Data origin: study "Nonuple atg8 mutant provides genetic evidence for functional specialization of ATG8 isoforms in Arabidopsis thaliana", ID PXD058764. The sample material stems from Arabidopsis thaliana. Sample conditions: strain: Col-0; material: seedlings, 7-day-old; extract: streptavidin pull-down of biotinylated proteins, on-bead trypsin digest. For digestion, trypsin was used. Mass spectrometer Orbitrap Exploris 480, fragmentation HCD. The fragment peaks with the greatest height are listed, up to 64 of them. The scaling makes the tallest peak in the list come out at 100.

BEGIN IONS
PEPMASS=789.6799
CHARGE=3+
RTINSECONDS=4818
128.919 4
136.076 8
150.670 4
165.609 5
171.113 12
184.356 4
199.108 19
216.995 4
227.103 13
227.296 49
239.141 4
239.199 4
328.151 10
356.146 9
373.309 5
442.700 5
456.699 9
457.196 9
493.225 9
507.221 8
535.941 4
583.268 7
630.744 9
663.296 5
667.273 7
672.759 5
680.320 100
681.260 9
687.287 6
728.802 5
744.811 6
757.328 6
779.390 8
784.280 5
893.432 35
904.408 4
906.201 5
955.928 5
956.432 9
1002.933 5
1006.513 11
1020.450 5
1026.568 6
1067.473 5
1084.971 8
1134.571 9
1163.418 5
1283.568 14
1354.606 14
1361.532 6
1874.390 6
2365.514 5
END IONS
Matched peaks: y4 at 583.268 | y5 +P at 680.320 | y6 +V at 779.390 | y7 +N at 893.432 | y8 +I at 1006.513 | y10 +GA at 1134.571 | y11 +C[Methylthio] at 1283.568 | y12 +A at 1354.606 | y17++ at 955.928 | y18++ +E at 1020.450 | y19++ +E at 1084.971 | b2 +TP at 199.108 | b3 +E at 328.151 | b4 +E at 457.196 | b9++ at 507.221 | b13 at 1361.532 | b13++ at 681.260 | y5-NH3 at 663.296 | b13-NH3++ at 672.759 | b14-H2O++ at 728.802 | a2 at 171.113 | int. PE at 227.103 | int. PEE at 356.146 | immonium Y at 136.076 | y17++ M+1 at 956.432
Best candidate: TPEEFSQGHAC[Methylthio]GAINVPYMNR (confident)
Modifications: methylthio (MMTS) blocking on C11
Monoisotopic mass: 2366.0242 Da
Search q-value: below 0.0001
Measured neutral mass: 2366.018 Da
Order not fixed by the main ion series: T1-P2, F5-H9, G12-A13, Y18-R21